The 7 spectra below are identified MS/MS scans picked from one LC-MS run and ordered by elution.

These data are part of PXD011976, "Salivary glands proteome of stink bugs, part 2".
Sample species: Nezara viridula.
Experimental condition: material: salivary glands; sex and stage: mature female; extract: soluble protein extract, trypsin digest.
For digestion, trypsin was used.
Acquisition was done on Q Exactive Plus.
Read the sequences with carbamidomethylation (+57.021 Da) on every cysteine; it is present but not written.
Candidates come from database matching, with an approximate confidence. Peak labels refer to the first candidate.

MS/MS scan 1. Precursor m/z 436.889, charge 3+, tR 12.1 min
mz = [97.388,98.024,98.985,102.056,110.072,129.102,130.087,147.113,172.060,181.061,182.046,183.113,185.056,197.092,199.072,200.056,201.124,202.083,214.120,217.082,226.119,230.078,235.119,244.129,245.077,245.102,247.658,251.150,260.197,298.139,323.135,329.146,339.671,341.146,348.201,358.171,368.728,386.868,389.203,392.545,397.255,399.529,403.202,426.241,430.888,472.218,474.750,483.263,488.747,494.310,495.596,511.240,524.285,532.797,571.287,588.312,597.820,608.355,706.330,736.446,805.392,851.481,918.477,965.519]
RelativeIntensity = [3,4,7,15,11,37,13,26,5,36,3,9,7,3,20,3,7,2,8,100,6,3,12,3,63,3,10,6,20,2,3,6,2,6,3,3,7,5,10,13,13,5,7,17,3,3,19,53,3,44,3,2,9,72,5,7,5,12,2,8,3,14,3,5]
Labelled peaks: y1+ = 147.113, y2+ = 260.197, y3+ = 397.255, y4+ = 494.310, y4++ = 247.658, y5+ = 608.355, y6+ = 736.446, y6++ = 368.728, y7+ = 851.481, y7++ = 426.241, y8+ = 965.519, y8++ = 483.263, y9++ = 532.797, b2+ = 245.077, y1-H2O+ = 129.102, y1-NH3+ = 130.087, y8-NH3++ = 474.750, y9-NH3++ = 524.285, y10-H2O++ = 588.312, a2+ = 217.082, parent-H2O+++ = 430.888, internal ND-CO = 202.083, internal VN = 214.120, internal ND = 230.078, internal PH = 235.119, internal DK = 244.129, internal HL = 251.150, internal VND = 329.146, internal PHL = 348.201, internal NDK = 358.171, internal NDKN = 472.218, imm(E) = 102.056, imm(H) = 110.072
Putative peptide: DEVNDKNPHLK (0.99)

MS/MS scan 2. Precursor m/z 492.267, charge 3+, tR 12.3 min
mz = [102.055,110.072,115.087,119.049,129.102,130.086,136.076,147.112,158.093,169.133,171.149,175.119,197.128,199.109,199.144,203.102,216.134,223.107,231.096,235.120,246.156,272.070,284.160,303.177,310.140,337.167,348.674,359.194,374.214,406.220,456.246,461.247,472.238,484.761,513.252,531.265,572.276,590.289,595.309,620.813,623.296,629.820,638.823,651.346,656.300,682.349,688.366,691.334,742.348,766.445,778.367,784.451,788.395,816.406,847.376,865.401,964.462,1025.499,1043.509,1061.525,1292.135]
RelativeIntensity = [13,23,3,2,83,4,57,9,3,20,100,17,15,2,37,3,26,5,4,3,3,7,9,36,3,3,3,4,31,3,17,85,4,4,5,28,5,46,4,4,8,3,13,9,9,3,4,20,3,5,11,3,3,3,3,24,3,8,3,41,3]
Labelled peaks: y1+ = 175.119, y2+ = 246.156, y3+ = 303.177, y4+ = 374.214, y5+ = 461.247, y6+ = 590.289, y7+ = 691.334, y8+ = 778.367, y9+ = 865.401, y10+ = 964.462, y11+ = 1061.525, y11++ = 531.265, y12++ = 595.309, y13++ = 638.823, y14++ = 688.366, b2+ = 199.144, b8+ = 784.451, y1-NH3+ = 158.093, y6-H2O+ = 572.276, y7-H2O++ = 337.167, y11-H2O+ = 1043.509, y13-H2O++ = 629.820, b8-H2O+ = 766.445, a2+ = 171.149, internal PV-CO = 169.133, internal PV = 197.128, internal TE-CO = 203.102, internal SK = 216.134, internal TE = 231.096, internal PVS = 284.160, internal PVSST = 472.238, imm(E) = 102.055
Putative peptide: VVSKPVSSTESAGAR (0.99)

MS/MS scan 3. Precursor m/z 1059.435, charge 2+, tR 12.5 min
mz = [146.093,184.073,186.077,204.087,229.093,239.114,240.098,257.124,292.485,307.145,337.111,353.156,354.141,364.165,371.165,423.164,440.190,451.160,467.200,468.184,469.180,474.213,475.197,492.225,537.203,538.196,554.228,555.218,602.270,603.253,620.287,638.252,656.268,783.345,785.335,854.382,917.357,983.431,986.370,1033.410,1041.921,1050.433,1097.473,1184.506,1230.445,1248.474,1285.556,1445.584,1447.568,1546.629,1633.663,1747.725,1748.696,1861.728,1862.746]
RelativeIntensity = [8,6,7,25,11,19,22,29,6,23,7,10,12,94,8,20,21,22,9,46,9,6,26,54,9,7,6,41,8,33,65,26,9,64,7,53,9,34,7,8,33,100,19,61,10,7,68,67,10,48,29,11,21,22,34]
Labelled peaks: y2+ = 307.145, y3+ = 364.165, y4+ = 492.225, y5+ = 620.287, y6+ = 783.345, y7+ = 854.382, y8+ = 983.431, y9+ = 1097.473, y10+ = 1184.506, y11+ = 1285.556, y12+ = 1445.584, y13+ = 1546.629, y14+ = 1633.663, y15+ = 1747.725, y16+ = 1861.728, b2+ = 257.124, b3+ = 371.165, y4-H2O+ = 474.213, y4-NH3+ = 475.197, y5-NH3+ = 603.253, b2-H2O+ = 239.114, b2-NH3+ = 240.098, b3-H2O+ = 353.156, b3-NH3+ = 354.141, b4-H2O+ = 467.200, b4-NH3+ = 468.184, b5-H2O+ = 554.228, b5-NH3+ = 555.218, b6-NH3+ = 656.268, b8-NH3+ = 917.357, parent-H2O++ = 1050.433, internal NN = 229.093, y16+ isotope = 1862.746
Putative peptide: QQNNSTCTSNEAYQQGCK (0.99)

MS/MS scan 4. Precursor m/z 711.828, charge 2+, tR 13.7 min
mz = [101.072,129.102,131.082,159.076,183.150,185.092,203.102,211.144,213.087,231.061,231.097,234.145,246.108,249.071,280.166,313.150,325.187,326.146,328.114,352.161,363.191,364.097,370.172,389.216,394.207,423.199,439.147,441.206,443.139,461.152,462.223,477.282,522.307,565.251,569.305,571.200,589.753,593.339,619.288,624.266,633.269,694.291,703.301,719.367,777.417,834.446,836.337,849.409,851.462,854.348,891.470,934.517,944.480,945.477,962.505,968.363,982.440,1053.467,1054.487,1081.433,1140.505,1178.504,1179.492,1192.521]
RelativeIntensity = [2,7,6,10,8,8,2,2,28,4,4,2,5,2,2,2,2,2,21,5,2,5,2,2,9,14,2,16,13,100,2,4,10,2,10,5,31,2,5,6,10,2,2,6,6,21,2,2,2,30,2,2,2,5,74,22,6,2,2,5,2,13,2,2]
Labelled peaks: y2+ = 249.071, y3+ = 364.097, y4+ = 461.152, y8+ = 854.348, y9+ = 982.440, y10+ = 1053.467, y11+ = 1140.505, y12++ = 619.288, b5+ = 370.172, b6+ = 441.206, b7+ = 569.305, b10+ = 834.446, b11+ = 962.505, y2-H2O+ = 231.061, y4-H2O+ = 443.139, y5-H2O+ = 571.200, y8-H2O+ = 836.337, b5-H2O+ = 352.161, b6-H2O+ = 423.199, b11-H2O+ = 944.480, b11-NH3+ = 945.477, a2+ = 101.072, internal SA-CO = 131.082, internal SA = 159.076, internal PS = 185.092, internal PD = 213.087, internal GPSA = 313.150, internal PDD = 328.114, internal PPAQ = 394.207
Putative peptide: AGGPSAKPPAQPDDD (0.99)

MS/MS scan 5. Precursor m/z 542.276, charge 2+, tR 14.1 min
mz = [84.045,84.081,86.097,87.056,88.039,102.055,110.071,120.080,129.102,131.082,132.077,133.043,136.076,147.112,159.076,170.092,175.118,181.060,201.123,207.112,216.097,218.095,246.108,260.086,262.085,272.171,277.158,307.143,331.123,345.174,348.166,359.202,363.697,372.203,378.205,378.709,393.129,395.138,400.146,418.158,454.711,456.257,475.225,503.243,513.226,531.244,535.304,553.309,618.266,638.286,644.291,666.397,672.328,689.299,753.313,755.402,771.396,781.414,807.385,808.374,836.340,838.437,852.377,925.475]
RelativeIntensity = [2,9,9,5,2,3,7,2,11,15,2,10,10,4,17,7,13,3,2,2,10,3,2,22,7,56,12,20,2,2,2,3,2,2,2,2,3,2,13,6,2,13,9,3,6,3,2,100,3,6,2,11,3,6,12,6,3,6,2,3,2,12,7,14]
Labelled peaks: y1+ = 175.118, y3+ = 359.202, y4+ = 456.257, y5+ = 553.309, y5++ = 277.158, y6+ = 666.397, y7+ = 781.414, y8+ = 838.437, y9+ = 925.475, b2+ = 159.076, b3+ = 246.108, b5+ = 418.158, b6+ = 531.244, y5-H2O+ = 535.304, b5-H2O+ = 400.146, b6-H2O+ = 513.226, a2+ = 131.082, a6+ = 503.243, internal ASG = 216.097, internal SGD = 260.086, internal ASGD = 331.123, imm(L/I) = 86.097, imm(D) = 88.039
Putative peptide: SASGDLPPPSR (0.99)

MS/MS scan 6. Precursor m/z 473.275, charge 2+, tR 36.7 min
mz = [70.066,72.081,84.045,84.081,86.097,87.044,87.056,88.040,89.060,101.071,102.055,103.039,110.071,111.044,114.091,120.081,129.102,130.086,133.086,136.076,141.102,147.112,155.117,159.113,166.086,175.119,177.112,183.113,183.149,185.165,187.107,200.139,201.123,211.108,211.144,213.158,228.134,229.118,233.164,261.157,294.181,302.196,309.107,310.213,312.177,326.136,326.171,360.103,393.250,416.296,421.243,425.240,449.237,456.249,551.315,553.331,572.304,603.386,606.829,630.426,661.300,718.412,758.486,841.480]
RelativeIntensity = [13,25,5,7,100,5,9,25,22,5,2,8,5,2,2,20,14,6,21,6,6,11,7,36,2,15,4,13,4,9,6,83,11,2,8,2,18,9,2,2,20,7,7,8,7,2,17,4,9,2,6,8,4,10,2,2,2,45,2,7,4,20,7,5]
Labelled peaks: y1+ = 147.112, y2+ = 294.181, y3+ = 393.250, y5+ = 603.386, y5++ = 302.196, y6+ = 718.412, b2+ = 228.134, y1-H2O+ = 129.102, y1-NH3+ = 130.086, b2-NH3+ = 211.108, b3-NH3+ = 326.136, a1+ = 87.056, a2+ = 200.139, internal PL-CO = 183.149, internal LV-CO = 185.165, internal ID-CO = 201.123, internal PL = 211.144, internal LV = 213.158, internal ID = 229.118, internal PLV = 310.213, internal IDP = 326.171, internal DPLV = 425.240, imm(P) = 70.066, imm(V) = 72.081, imm(K-NH3) = 84.081, imm(L/I) = 86.097, imm(D) = 88.040, imm(F) = 120.081
Putative peptide: NIDPLVFK (0.98)

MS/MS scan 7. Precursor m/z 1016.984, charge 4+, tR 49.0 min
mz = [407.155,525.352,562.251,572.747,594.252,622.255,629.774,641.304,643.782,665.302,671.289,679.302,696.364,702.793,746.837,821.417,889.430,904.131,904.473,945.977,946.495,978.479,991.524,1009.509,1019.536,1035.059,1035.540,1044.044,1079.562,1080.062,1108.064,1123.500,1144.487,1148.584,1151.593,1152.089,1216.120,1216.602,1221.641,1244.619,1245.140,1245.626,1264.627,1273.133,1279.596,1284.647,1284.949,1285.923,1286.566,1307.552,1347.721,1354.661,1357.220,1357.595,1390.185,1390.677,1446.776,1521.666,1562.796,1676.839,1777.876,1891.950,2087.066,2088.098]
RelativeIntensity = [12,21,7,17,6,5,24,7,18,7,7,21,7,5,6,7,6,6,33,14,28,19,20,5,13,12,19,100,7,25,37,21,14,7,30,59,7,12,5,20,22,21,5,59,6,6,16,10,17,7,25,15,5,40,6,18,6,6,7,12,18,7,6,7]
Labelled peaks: y4+ = 525.352, y8+ = 1019.536, y11+ = 1347.721, y12+ = 1446.776, y14+ = 1676.839, y15+ = 1777.876, y15++ = 889.430, y16++ = 945.977, y18+ = 2087.066, y18++ = 1044.044, y18+++ = 696.364, y19++ = 1079.562, y20++ = 1108.064, y21++ = 1151.593, y22++ = 1216.120, y23++ = 1244.619, y24++ = 1273.133, y25++ = 1354.661, y26++ = 1390.185, b10+ = 1123.500, b10++ = 562.251, b11+ = 1286.566, b11++ = 643.782, b12+ = 1357.595, b12++ = 679.302, y18-NH3++ = 1035.540, y24-NH3++ = 1264.627, internal YGGE = 407.155, internal PSQTHN = 665.302, y21++ isotope = 1152.089, y26++ isotope = 1390.677
Putative peptide: VNPSQTHNNMYAYGGESGAPVLTDDVSLQTFMDHLKK (0.90)